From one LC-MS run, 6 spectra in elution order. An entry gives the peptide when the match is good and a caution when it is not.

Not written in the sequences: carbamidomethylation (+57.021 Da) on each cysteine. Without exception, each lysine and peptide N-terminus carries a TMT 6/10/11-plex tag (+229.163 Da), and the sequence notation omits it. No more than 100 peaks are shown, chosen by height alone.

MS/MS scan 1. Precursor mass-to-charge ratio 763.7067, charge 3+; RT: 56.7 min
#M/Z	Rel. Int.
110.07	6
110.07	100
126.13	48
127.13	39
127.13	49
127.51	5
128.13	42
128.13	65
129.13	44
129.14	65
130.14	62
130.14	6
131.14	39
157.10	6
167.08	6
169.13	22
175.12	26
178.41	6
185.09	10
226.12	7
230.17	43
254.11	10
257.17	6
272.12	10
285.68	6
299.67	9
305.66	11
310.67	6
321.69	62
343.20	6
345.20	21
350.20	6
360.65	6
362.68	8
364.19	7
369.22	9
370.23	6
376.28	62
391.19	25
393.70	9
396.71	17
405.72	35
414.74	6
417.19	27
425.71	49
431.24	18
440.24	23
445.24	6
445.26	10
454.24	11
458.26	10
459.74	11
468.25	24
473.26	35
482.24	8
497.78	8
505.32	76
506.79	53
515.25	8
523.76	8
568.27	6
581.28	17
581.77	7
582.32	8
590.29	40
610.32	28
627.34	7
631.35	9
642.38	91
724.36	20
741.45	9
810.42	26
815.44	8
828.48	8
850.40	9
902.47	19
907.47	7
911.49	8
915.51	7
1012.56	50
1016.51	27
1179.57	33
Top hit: DQHNGS[Phospho]LTDPSSVHEK, firm, 98%
Chemical formula: C87[13C]8H152N25[15N]2O36P
Theoretical neutral mass: 2288.0840 Da
Precursor mass error: +6.2 ppm
Fragment annotation:
| m/z | ion |
|---|---|
| 110.07 | imm(H) |
| 126.13 | tag reporter |
| 127.13 | tag reporter |
| 127.13 | tag reporter |
| 128.13 | tag reporter |
| 128.13 | tag reporter |
| 129.13 | tag reporter |
| 129.14 | tag reporter |
| 130.14 | tag reporter |
| 130.14 | tag reporter |
| 131.14 | tag reporter |
| 157.10 | internal PS-CO |
| 167.08 | internal PS-H2O |
| 185.09 | internal PS |
| 230.17 | cleaved tag |
| 254.11 | internal PSS-H2O |
| 272.12 | internal PSS |
| 305.66 | b3++ |
| 321.69 | y3++ |
| 345.20 | b1 |
| 362.68 | b4++ |
| 376.28 | y1 |
| 391.19 | b5++ |
| 414.74 | y5++ |
| 425.71 | b6-H3PO4++ |
| 445.26 | a2 |
| 458.26 | y6++ |
| 473.26 | b2 |
| 482.24 | b7-H3PO4++ |
| 497.78 | y7-H2O++ |
| 505.32 | y2 |
| 506.79 | y7++ |
| 582.32 | a3 |
| 590.29 | b9-H3PO4++ |
| 610.32 | b3 |
| 642.38 | y3 |
| 724.36 | b4 |
| 741.45 | y4 |
| 828.48 | y5 |
| 850.40 | b6-H3PO4 |
| 915.51 | y6 |
| 1012.56 | y7 |
| 1179.57 | b9-H3PO4 |

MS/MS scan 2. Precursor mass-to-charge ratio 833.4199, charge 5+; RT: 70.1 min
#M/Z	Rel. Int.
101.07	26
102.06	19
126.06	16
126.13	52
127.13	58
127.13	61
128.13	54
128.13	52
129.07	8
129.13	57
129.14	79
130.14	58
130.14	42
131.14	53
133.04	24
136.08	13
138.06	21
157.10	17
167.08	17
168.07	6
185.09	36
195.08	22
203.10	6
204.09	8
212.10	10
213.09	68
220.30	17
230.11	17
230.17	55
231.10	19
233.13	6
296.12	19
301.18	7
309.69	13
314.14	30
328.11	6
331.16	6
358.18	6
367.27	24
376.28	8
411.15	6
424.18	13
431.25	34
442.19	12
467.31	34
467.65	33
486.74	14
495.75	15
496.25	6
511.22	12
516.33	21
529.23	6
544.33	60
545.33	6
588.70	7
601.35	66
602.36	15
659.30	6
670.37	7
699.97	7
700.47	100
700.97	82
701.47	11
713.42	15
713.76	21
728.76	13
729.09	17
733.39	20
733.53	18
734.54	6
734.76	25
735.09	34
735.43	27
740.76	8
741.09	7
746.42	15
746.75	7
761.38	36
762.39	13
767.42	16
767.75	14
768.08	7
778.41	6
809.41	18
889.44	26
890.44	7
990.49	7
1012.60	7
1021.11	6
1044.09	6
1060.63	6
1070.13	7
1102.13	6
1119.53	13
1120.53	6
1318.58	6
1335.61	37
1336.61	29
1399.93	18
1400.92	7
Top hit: GGSLGCQTETDPDTQSPPYM[Oxidation]GATS[Phospho]PPKDKK, tentative, 50%; GGSLGCQTETDPDTQS[Phospho]PPYM[Oxidation]GATSPPKDKK, speculative, 25%; GGSLGCQTETDPDTQSPPYM[Oxidation]GAT[Phospho]SPPKDKK, speculative, 10%
Fragment annotation (best match):
| m/z | ion |
|---|---|
| 101.07 | imm(Q) |
| 102.06 | imm(E) |
| 126.13 | tag reporter |
| 127.13 | tag reporter |
| 127.13 | tag reporter |
| 128.13 | tag reporter |
| 128.13 | tag reporter |
| 129.13 | tag reporter |
| 129.14 | tag reporter |
| 130.14 | tag reporter |
| 130.14 | tag reporter |
| 131.14 | tag reporter |
| 133.04 | imm(C(cam)) |
| 136.08 | imm(Y) |
| 212.10 | internal GAT-H2O |
| 230.11 | internal GAT |
| 230.17 | cleaved tag |
| 296.12 | internal TDP-H2O |
| 314.14 | internal TDP |
| 328.11 | internal DPD |
| 358.18 | internal PPY |
| 367.27 | y2++ |
| 376.28 | y1 |
| 431.25 | b3 |
| 442.19 | internal PDTQ |
| 467.31 | y6+++ |
| 467.65 | y6+++ iso1 |
| 516.33 | a4 |
| 529.23 | internal PDTQS |
| 544.33 | b4 |
| 545.33 | b4 iso1 |
| 601.35 | b5 |
| 602.36 | b5 iso1 |
| 700.47 | y6++ |
| 700.97 | y6++ iso1 |
| 701.47 | y6++ iso2 |
| 733.39 | a6 |
| 733.53 | y2 |
| 734.54 | y2 iso1 |
| 761.38 | b6 |
| 762.39 | b6 iso1 |
| 767.42 | y14+++ |
| 767.75 | y14+++ iso1 |
| 768.08 | y14+++ iso2 |
| 889.44 | b7 |
| 890.44 | b7 iso1 |
| 990.49 | b8 |
| 1119.53 | b9 |
| 1120.53 | b9 iso1 |
| 1318.58 | b11-NH3 |
| 1335.61 | b11 |
| 1336.61 | b11 iso1 |
| 1399.93 | y6 |

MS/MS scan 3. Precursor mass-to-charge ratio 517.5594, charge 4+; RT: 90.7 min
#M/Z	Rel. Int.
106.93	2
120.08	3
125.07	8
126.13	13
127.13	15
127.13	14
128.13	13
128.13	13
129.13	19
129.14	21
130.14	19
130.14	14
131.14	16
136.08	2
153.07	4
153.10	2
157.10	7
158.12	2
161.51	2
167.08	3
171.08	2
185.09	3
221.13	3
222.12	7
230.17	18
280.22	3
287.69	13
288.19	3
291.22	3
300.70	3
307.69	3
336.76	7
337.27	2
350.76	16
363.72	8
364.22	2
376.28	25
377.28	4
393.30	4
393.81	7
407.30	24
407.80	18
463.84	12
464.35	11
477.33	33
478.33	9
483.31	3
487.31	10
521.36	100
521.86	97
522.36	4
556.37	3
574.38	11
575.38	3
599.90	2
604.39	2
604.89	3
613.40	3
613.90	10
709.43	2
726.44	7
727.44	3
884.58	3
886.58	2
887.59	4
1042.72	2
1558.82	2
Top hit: KLLLDPSST[Phospho]PTK, tentative, 60%; KLLLDPSS[Phospho]TPTK, speculative, 25%; KLLLDPS[Phospho]STPTK, speculative, 10%
Fragment annotation (best match):
| m/z | ion |
|---|---|
| 126.13 | tag reporter |
| 127.13 | tag reporter |
| 127.13 | tag reporter |
| 128.13 | tag reporter |
| 128.13 | tag reporter |
| 129.13 | tag reporter |
| 129.14 | tag reporter |
| 130.14 | tag reporter |
| 130.14 | tag reporter |
| 131.14 | tag reporter |
| 157.10 | internal PS-CO |
| 167.08 | internal PS-H2O |
| 185.09 | internal PS |
| 230.17 | cleaved tag |
| 287.69 | y3++ |
| 288.19 | y3++ iso1 |
| 350.76 | b2++ |
| 376.28 | y1 |
| 377.28 | y1 iso1 |
| 407.30 | b3++ |
| 407.80 | b3++ iso1 |
| 463.84 | b4++ |
| 464.35 | b4++ iso1 |
| 477.33 | y2 |
| 478.33 | y2 iso1 |
| 521.36 | b5++ |
| 521.86 | b5++ iso1 |
| 522.36 | b5++ iso2 |
| 556.37 | y3-H2O |
| 574.38 | y3 |
| 575.38 | y3 iso1 |
| 604.39 | b7-H2O++ |
| 613.40 | b7++ |

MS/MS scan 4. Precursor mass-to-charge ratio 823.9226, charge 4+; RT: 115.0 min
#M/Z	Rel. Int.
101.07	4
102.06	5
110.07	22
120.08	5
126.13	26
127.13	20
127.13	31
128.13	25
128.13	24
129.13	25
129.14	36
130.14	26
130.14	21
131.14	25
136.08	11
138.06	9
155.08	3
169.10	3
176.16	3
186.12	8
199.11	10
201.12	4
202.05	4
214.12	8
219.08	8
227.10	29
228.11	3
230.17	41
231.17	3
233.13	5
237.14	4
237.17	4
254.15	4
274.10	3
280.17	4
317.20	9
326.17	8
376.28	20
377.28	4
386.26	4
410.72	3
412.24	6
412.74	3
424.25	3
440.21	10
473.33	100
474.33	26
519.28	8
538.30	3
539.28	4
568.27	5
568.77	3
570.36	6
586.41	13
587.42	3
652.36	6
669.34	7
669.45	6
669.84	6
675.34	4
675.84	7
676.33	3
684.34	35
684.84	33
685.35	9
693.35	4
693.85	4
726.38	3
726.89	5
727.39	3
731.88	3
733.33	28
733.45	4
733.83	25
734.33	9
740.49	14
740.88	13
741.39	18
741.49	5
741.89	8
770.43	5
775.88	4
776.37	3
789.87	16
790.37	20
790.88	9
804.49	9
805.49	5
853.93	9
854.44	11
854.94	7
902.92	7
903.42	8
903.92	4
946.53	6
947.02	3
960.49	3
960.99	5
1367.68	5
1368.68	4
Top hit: SPRPSS[Phospho]VDSQDLPEVNVGDTVAM[Oxidation]LPK, tentative, 60%; SPRPS[Phospho]SVDSQDLPEVNVGDTVAM[Oxidation]LPK, tentative, 40%
Fragment annotation (best match):
| m/z | ion |
|---|---|
| 101.07 | imm(Q) |
| 102.06 | imm(E) |
| 126.13 | tag reporter |
| 127.13 | tag reporter |
| 127.13 | tag reporter |
| 128.13 | tag reporter |
| 128.13 | tag reporter |
| 129.13 | tag reporter |
| 129.14 | tag reporter |
| 130.14 | tag reporter |
| 130.14 | tag reporter |
| 131.14 | tag reporter |
| 186.12 | internal VN-CO |
| 199.11 | internal PE-CO |
| 201.12 | internal TV |
| 214.12 | internal VN |
| 219.08 | internal AM[Oxidation] |
| 227.10 | internal PE |
| 228.11 | internal PE iso1 |
| 230.17 | cleaved tag |
| 231.17 | cleaved tag iso1 |
| 237.17 | y2++ |
| 274.10 | internal GDT |
| 317.20 | b1 |
| 326.17 | internal DLP |
| 376.28 | y1 |
| 377.28 | y1 iso1 |
| 386.26 | a2 |
| 412.24 | b6-H3PO4++ |
| 412.74 | b6-H3PO4++ iso1 |
| 440.21 | internal PEVN |
| 473.33 | y2 |
| 474.33 | y2 iso1 |
| 519.28 | b8-H3PO4++ |
| 539.28 | internal PEVNV |
| 568.27 | b8++ |
| 568.77 | b8++ iso1 |
| 570.36 | b3 |
| 586.41 | y3 |
| 587.42 | y3 iso1 |
| 669.45 | y4-CH4SO |
| 684.34 | b11-H3PO4++ |
| 684.84 | b11-H3PO4++ iso1 |
| 685.35 | b11-H3PO4++ iso2 |
| 733.33 | b11++ |
| 733.45 | y4 |
| 733.83 | b11++ iso1 |
| 734.33 | b11++ iso2 |
| 740.49 | y5-CH4SO |
| 740.88 | b12-H3PO4++ |
| 741.39 | b12-H3PO4++ iso1 |
| 741.49 | y5-CH4SO iso1 |
| 741.89 | b12-H3PO4++ iso2 |
| 789.87 | b12++ |
| 790.37 | b12++ iso1 |
| 790.88 | b12++ iso2 |
| 804.49 | y5 |
| 805.49 | y5 iso1 |
| 853.93 | b14-H3PO4++ |
| 854.44 | b14-H3PO4++ iso1 |
| 854.94 | b14-H3PO4++ iso2 |
| 902.92 | b14++ |
| 903.42 | b14++ iso1 |
| 903.92 | b14++ iso2 |
| 1367.68 | b11-H3PO4 |

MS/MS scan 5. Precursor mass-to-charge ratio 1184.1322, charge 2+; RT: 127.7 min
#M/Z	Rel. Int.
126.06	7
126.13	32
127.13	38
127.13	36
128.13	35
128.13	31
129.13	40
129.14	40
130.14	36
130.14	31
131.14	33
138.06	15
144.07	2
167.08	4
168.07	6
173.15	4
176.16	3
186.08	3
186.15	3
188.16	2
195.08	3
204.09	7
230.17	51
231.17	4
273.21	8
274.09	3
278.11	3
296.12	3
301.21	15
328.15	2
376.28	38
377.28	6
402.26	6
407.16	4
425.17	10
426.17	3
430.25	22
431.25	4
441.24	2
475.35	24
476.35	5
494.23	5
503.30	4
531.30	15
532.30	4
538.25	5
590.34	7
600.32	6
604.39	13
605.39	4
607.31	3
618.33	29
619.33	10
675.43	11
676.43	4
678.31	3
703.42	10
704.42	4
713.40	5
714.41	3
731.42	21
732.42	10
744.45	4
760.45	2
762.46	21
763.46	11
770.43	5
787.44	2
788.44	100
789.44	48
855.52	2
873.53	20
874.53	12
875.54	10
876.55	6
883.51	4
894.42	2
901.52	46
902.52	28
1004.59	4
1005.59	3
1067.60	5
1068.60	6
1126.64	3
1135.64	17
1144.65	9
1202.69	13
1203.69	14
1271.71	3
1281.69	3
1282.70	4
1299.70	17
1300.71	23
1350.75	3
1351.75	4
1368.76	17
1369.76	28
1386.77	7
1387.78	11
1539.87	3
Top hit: AETSLGIPS[Phospho]PTEISAEVK, firm, 99%
Chemical formula: C95[13C]8H174N21[15N]2O37P
Theoretical neutral mass: 2366.2388 Da
Precursor mass error: +4.7 ppm
Fragment annotation:
| m/z | ion |
|---|---|
| 126.13 | tag reporter |
| 127.13 | tag reporter |
| 127.13 | tag reporter |
| 128.13 | tag reporter |
| 128.13 | tag reporter |
| 129.13 | tag reporter |
| 129.14 | tag reporter |
| 130.14 | tag reporter |
| 130.14 | tag reporter |
| 131.14 | tag reporter |
| 230.17 | cleaved tag |
| 231.17 | cleaved tag iso1 |
| 273.21 | a1 |
| 301.21 | b1 |
| 328.15 | internal PTE |
| 376.28 | y1 |
| 377.28 | y1 iso1 |
| 402.26 | a2 |
| 430.25 | b2 |
| 431.25 | b2 iso1 |
| 441.24 | internal PTEI |
| 475.35 | y2 |
| 476.35 | y2 iso1 |
| 503.30 | a3 |
| 531.30 | b3 |
| 532.30 | b3 iso1 |
| 590.34 | a4 |
| 600.32 | b4-H2O |
| 604.39 | y3 |
| 605.39 | y3 iso1 |
| 618.33 | b4 |
| 619.33 | b4 iso1 |
| 675.43 | y4 |
| 676.43 | y4 iso1 |
| 703.42 | a5 |
| 704.42 | a5 iso1 |
| 713.40 | b5-H2O |
| 714.41 | b5-H2O iso1 |
| 731.42 | b5 |
| 732.42 | b5 iso1 |
| 744.45 | y5-H2O |
| 760.45 | a6 |
| 762.46 | y5 |
| 763.46 | y5 iso1 |
| 770.43 | b6-H2O |
| 788.44 | b6 |
| 789.44 | b6 iso1 |
| 873.53 | a7 |
| 874.53 | a7 iso1 |
| 883.51 | b7-H2O |
| 901.52 | b7 |
| 902.52 | b7 iso1 |
| 1004.59 | y7 |
| 1005.59 | y7 iso1 |
| 1067.60 | b9-H3PO4 |
| 1068.60 | b9-H3PO4 iso1 |
| 1202.69 | y9 |
| 1203.69 | y9 iso1 |
| 1271.71 | y10-H3PO4 |
| 1368.76 | y11-H3PO4 |

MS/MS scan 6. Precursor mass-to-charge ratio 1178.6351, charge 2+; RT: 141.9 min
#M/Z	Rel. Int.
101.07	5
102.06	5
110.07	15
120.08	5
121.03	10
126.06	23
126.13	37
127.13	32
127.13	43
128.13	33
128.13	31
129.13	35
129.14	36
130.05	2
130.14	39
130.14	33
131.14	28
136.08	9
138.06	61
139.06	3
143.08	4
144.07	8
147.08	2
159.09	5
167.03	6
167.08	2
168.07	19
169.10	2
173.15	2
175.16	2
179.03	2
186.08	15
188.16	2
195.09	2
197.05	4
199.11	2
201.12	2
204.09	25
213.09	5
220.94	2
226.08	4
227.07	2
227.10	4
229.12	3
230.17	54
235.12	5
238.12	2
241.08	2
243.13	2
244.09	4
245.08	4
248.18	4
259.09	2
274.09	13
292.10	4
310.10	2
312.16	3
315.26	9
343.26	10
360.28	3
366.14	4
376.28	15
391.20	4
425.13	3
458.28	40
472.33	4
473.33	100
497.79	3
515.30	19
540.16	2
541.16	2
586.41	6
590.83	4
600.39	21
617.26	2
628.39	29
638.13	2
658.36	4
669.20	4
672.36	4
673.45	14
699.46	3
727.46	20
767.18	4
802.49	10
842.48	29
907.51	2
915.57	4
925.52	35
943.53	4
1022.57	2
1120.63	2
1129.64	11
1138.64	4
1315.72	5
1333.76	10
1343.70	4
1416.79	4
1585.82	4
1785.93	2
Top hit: LDGLVDT[Phospho]PTGYIESLPK, good, 95%
Chemical formula: C98[13C]8H173N20[15N]2O35P
Theoretical neutral mass: 2355.2380 Da
Precursor mass error: +7.5 ppm
Fragment annotation:
| m/z | ion |
|---|---|
| 102.06 | imm(E) |
| 126.13 | tag reporter |
| 127.13 | tag reporter |
| 127.13 | tag reporter |
| 128.13 | tag reporter |
| 128.13 | tag reporter |
| 129.13 | tag reporter |
| 129.14 | tag reporter |
| 130.14 | tag reporter |
| 130.14 | tag reporter |
| 131.14 | tag reporter |
| 136.08 | imm(Y) |
| 199.11 | internal PT |
| 201.12 | internal SL |
| 230.17 | cleaved tag |
| 243.13 | internal IE |
| 315.26 | a1 |
| 343.26 | b1 |
| 376.28 | y1 |
| 458.28 | b2 |
| 473.33 | y2 |
| 515.30 | b3 |
| 586.41 | y3 |
| 600.39 | a4 |
| 628.39 | b4 |
| 673.45 | y4 |
| 699.46 | a5 |
| 727.46 | b5 |
| 802.49 | y5 |
| 842.48 | b6 |
| 915.57 | y6 |
| 925.52 | b7-H3PO4 |
| 1022.57 | b8-H3PO4 |
| 1129.64 | precursor-H3PO4++ |
| 1333.76 | y10 |
| 1343.70 | b11-H3PO4 |
| 1416.79 | y11-H3PO4 |

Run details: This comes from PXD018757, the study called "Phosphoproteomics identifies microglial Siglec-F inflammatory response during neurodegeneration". This one is from Mus musculus. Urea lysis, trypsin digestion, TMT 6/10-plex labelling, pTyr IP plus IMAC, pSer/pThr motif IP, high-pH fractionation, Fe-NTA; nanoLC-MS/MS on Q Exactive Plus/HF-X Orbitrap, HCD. Sample details: method: TMT labelled, phosphopeptide enrichment, LC-MS/MS. Digestion: trypsin. The spectra were recorded with HCD fragmentation.